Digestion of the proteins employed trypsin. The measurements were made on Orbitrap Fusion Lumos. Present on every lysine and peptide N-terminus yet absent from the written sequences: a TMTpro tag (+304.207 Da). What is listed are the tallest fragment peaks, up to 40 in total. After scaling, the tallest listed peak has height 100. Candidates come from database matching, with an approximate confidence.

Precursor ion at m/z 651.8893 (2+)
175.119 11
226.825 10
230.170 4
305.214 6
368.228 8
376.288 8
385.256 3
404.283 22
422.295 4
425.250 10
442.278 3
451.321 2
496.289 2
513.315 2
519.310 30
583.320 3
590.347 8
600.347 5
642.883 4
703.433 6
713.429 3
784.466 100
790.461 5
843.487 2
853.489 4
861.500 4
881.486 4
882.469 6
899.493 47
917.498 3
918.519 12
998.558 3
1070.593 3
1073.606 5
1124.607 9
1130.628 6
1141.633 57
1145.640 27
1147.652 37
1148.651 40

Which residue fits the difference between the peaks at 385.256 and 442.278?
The spacing comes out at 57.022. That corresponds to glycine (G), residue mass 57.021.

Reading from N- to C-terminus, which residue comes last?
Arginine, symbol R.

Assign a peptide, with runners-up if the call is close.
VN(deam)AISAGPIR
Match probability: 0.99

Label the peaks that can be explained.
175.119 = y1 | 385.256 = y3 | 442.278 = y4 | 513.315 = y5 | 600.347 = y6 | 713.429 = y7 | 784.466 = y8 | 899.493 = y9 | 404.283 = b1 | 519.310 = b2 | 590.347 = b3 | 703.433 = b4 | 790.461 = b5 | 861.500 = b6 | 918.519 = b7 | 368.228 = y3-NH3 | 425.250 = y4-NH3 | 496.289 = y5-NH3 | 583.320 = y6-NH3 | 881.486 = y9-H2O | 882.469 = y9-NH3 | 843.487 = b6-H2O | 998.558 = b8-NH3 | 376.288 = a1 | 642.883 = precursor-H2O^2 | 305.214 = tag ion